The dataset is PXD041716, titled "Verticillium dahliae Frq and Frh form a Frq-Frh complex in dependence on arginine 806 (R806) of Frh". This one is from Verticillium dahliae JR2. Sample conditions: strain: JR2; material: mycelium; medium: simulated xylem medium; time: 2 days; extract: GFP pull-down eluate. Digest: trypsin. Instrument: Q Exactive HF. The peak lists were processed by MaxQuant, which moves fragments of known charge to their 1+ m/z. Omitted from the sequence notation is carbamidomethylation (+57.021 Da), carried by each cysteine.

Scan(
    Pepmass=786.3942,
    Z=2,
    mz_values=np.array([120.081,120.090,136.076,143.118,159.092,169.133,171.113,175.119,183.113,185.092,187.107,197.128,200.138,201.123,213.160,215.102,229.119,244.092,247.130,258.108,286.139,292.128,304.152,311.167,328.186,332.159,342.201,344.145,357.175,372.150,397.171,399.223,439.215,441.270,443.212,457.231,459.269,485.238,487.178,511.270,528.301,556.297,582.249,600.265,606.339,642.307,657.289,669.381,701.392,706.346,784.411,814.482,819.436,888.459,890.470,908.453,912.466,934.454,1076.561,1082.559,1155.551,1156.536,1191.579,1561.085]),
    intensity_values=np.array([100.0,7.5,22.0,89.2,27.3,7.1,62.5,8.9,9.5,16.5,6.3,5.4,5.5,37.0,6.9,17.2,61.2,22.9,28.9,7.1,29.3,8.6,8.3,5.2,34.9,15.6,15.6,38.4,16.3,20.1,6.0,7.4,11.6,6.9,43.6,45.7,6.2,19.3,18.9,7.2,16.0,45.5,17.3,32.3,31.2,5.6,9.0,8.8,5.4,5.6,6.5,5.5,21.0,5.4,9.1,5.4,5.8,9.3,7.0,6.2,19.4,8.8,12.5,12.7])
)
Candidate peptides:
* LDLDVLDGAQDLGLD (very high, 99%)
Calculated monoisotopic mass: 1570.7726 Da; Precursor error: +0.8 ppm; Share of listed intensity explained: 44%; Backbone bonds with an ion: 10 of 14; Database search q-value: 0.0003; Observed mass: 1570.774 Da
Fragment assignments:
- 247.130: y2+
- 304.152: y3+
- 229.119: b2+
- 342.201: b3+
- 457.231: b4+
- 556.297: b5+
- 669.381: b6+
- 784.411: b7+
- 912.466: b9+
- 1155.551: b11+
- 286.139: y3-H2O+
- 399.223: y4-H2O+
- 642.307: y6-H2O+
- 439.215: b4-H2O+
- 201.123: a2+
- 528.301: a5+
- 244.092: internal DGA
- 328.186: internal LDV
- 344.145: internal DLD
- 357.175: internal QDL
- 372.150: internal DGAQ
- 441.270: internal LDVL
- 443.212: internal DLDV